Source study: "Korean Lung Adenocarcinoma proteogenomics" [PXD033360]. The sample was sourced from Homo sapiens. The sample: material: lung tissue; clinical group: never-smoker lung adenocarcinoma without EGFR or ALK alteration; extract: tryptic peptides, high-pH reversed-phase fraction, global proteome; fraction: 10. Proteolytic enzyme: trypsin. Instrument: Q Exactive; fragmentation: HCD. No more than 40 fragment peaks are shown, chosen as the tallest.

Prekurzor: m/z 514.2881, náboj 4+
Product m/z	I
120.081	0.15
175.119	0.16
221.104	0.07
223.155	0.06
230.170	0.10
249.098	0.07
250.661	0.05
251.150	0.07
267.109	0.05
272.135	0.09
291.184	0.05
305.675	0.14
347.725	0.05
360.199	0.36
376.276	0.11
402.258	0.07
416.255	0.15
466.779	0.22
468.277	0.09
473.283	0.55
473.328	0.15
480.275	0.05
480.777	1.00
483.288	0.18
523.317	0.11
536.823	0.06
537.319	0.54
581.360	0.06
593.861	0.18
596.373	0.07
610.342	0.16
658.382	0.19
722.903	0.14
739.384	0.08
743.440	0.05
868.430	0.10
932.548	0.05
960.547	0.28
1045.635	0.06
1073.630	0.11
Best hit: [+229.1629]-RNLFAEIIEEHLANR
Probability correct: 0.99
Modified residues: a TMT 6/10/11-plex tag on the N-terminus | Calculated mass: 2053.1272 Da | Backbone bonds with an ion: 10 of 14 | Neutral mass: 2053.123 Da | Order not shown by the fragments: R1-N2, L3-A5, A13-N14
Assigned peaks: 120.081 is immonium F; 175.119 is y1; 223.155 is internal-HL-28; 230.170 is cleaved tag; 249.098 is internal-EH-18; 250.661 is b2^2; 251.150 is internal-HL; 267.109 is internal-EH; 272.135 is y2-17; 305.675 is y5^2; 360.199 is y3; 416.255 is b5^2; 473.283 is y4; 480.777 is b6^2; 483.288 is b2-17; 537.319 is b7^2; 593.861 is b8^2; 596.373 is b3-17; 610.342 is y5; 658.382 is b9^2; 722.903 is b10^2; 739.384 is y6; 743.440 is b4-17; 868.430 is y7; 932.548 is a6; 960.547 is b6; 1045.635 is a7; 1073.630 is b7